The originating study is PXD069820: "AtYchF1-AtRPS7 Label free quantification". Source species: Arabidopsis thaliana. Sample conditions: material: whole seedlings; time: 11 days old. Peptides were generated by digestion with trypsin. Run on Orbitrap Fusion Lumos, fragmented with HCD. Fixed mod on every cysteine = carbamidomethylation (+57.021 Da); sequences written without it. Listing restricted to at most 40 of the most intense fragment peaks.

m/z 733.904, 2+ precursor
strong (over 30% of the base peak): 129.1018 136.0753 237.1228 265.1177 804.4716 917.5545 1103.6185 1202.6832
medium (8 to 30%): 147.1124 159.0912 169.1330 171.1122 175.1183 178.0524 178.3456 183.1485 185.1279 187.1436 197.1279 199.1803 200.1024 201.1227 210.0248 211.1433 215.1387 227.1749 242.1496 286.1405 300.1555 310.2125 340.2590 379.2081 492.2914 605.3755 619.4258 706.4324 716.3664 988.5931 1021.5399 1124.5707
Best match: TYVDALAQILGFR
Conf.: very strong
Formula: C68H107N17O19
Calculated monoisotopic mass: 1465.7929 Da
Matched intensity: 69%
Bonds covered: 9 of 12
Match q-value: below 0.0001
Observed mass: 1465.793 Da
Order taken from the database: T1-Y2, A7-Q8, G11-F12
What each peak is: {"136.0753": "immonium Y", "171.1122": "int(LG)", "175.1183": "y1", "185.1279": "int(AL)", "199.1803": "int(IL-CO)", "200.1024": "int(AQ)", "227.1749": "int(IL)", "237.1228": "a2", "242.1496": "int(QI)", "265.1177": "b2", "286.1405": "int(VDA)", "300.1555": "int(DAL)", "379.2081": "y3", "492.2914": "y4", "605.3755": "y5", "716.3664": "b7-H2O", "804.4716": "y7", "917.5545": "y8", "988.5931": "y9", "1103.6185": "y10", "1202.6832": "y11"}